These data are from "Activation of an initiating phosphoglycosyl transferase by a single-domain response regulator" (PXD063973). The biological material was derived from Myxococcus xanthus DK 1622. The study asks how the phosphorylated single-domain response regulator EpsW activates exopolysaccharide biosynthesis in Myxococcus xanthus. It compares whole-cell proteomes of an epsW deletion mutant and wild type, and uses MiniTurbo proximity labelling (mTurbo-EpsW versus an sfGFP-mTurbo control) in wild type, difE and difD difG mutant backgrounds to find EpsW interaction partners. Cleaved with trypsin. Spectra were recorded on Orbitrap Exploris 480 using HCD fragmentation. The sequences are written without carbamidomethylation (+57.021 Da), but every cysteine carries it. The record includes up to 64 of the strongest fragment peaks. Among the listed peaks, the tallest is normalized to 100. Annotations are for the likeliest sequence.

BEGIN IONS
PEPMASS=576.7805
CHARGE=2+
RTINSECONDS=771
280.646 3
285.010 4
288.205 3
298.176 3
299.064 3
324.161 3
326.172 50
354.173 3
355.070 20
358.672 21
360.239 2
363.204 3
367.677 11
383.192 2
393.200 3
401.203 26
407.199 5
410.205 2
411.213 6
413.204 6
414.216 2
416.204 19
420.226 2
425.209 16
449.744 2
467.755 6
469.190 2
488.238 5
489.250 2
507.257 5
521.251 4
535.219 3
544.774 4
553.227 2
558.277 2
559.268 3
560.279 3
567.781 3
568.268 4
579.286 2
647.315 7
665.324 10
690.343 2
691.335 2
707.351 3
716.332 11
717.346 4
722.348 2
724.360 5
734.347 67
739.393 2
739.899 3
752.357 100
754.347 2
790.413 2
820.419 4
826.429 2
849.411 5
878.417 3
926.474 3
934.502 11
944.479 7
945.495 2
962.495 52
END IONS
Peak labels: b6-H2O 2+ (280.646), internal-SPI (298.176), b7-H2O 2+ (324.161), internal-PID (326.172), b3 (363.204), b8-H2O 2+ (367.677), y4-H2O (383.192), y4 (401.203), internal-SPID (413.204), b9-H2O 2+ (416.204), b4 (420.226), b9 2+ (425.209), y5 (488.238), b5-H2O (489.250), b5 (507.257), b6-H2O (560.279), p-H2O 2+ (567.781), p-NH3 2+ (568.268), b7-H2O (647.315), b7 (665.324), a8 (724.360), b8-H2O (734.347), b8 (752.357), b9 (849.411), a10 (934.502), b10-H2O (944.479), b10 (962.495)
Candidate: KAYGSASSPIDG, probability 0.99
Modifications: none
Theoretical neutral mass: 1151.5459 Da
Precursor error: +0.5 ppm
Bonds covered: 7 of 11
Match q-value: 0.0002
Observed mass: 1151.546 Da
Termini: one end was not made by the enzyme
Residues the ladder does not order: K1-Y3, A6-S7, D11-G12